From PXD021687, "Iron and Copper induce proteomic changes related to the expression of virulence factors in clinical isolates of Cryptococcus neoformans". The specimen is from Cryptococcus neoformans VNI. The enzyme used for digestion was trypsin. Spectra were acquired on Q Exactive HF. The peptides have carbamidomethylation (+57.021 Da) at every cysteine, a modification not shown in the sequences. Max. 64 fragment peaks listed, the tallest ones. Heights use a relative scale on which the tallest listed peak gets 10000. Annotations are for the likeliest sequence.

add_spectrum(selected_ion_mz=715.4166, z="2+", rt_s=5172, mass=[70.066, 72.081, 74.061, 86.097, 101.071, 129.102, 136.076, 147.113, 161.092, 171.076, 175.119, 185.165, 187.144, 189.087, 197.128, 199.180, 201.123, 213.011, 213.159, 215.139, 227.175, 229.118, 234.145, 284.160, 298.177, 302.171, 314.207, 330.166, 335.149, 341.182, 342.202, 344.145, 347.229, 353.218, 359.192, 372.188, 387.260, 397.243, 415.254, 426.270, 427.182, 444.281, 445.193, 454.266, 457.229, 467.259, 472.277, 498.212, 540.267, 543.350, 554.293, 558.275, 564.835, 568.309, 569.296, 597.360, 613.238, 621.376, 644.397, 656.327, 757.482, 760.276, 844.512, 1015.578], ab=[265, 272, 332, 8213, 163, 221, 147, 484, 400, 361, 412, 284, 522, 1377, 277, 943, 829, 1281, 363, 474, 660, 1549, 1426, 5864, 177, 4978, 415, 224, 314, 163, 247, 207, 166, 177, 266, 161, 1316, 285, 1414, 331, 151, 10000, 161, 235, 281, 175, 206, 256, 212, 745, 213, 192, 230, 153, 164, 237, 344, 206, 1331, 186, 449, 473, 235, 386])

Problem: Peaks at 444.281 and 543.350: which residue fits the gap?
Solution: The spacing of 99.069 matches valine (V), whose residue mass is 99.068.

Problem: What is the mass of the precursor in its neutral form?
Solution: The m/z less the proton mass (1.00728), all multiplied by 2, is 1428.819 Da.

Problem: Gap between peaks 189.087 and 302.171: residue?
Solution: The residue mass of leucine or isoleucine (L/I) is 113.084, which matches the gap of 113.084.

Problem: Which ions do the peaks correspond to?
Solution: 147.113 = y1 +K, 234.145 = y2 +S, 347.229 = y3 +I, 444.281 = y4 +P, 543.350 = y5 +V, 644.397 = y6 +T, 757.482 = y7 +I, 844.512 = y8 +S, 1015.578 = y10 +GN, 564.835 = y11++ +I, 621.376 = y12++ +L, 189.087 = b2 +TS, 302.171 = b3 +L, 415.254 = b4 +I, 472.277 = b5 +G, 129.102 = y1-H2O, 426.270 = y4-H2O, 171.076 = b2-H2O, 284.160 = b3-H2O, 397.243 = b4-H2O, 454.266 = b5-H2O, 568.309 = b6-H2O, 569.296 = b6-NH3, 656.327 = b7-NH3, 74.061 = a1, 161.092 = a2, 387.260 = a4, 187.144 = int IT-CO, 197.128 = int VP, 199.180 = int LI-CO, 201.123 = int SL, 215.139 = int IT, 227.175 = int LI, 298.177 = int TVP, 314.207 = int SLI, 372.188 = int IGNS, 70.066 = imm(P), 72.081 = imm(V), 86.097 = imm(L/I)

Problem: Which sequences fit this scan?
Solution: TSLIGNSITVPISK
Match probability: 99%
Another precursor seems to contribute: IDLDTIM(ox)DYCR, charge 2, m/z 715.82; its peaks: 175.119 = y1, 229.118 = b2, 335.149 = y2, 342.202 = b3, 457.229 = b4, 498.212 = y3, 558.275 = b5, 613.238 = y4, 760.276 = y5